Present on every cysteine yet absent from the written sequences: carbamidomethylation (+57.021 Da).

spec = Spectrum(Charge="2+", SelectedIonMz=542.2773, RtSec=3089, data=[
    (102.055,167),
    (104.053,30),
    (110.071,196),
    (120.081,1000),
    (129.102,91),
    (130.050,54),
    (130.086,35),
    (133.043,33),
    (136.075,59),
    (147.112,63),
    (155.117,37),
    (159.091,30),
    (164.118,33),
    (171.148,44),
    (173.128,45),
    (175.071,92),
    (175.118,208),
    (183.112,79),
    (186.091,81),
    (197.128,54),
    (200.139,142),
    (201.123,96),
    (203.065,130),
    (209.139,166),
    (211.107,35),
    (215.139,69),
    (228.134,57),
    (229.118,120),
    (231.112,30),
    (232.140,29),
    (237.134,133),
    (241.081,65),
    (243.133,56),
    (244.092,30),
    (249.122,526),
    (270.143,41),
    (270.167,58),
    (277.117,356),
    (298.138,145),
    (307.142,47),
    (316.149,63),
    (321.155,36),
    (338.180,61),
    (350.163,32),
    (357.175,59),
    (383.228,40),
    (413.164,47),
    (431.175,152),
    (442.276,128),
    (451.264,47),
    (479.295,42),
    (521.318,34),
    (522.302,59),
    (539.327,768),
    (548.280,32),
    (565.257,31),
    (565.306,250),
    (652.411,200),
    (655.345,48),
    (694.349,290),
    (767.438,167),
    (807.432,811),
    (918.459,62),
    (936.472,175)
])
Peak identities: 120.081 [Imm-F], 807.432 [y_6+], 249.122 [a_2+], 277.117 [b_2+], 694.349 [y_5+], 565.306 [y_4+], 175.118 [y_1+], 936.472 [y_7+], 102.055 [Imm-E], 200.139 [internal NL-CO], 215.139 [internal EL-CO], 918.459 [y_7-H2O+], 338.180 [y_2+], 357.175 [internal LEN], 136.075 [Imm-Y], 228.134 [internal NL], 243.133 [internal EL], 451.264 [y_3+], 321.155 [y_2-NH3+], 548.280 [y_4-NH3+], 244.092 [internal EN]
Sequences that fit:
- FELENLYR, probability 99%
Modifications: none
Calculated mass: 1082.5397 Da
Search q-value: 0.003
Protein: Major antigen-like (LOC116302482, A0A6P8ILJ0)
Position in protein: 1230-1237
Order not shown by the fragments: none

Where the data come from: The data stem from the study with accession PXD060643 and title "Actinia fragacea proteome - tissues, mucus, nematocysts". Sample organism: Actinia fragacea. Sample conditions: extract: SDT buffer protein extract, trypsin digest. For digestion, trypsin was used. The mass spectrometer used for acquisition was Q Exactive HF.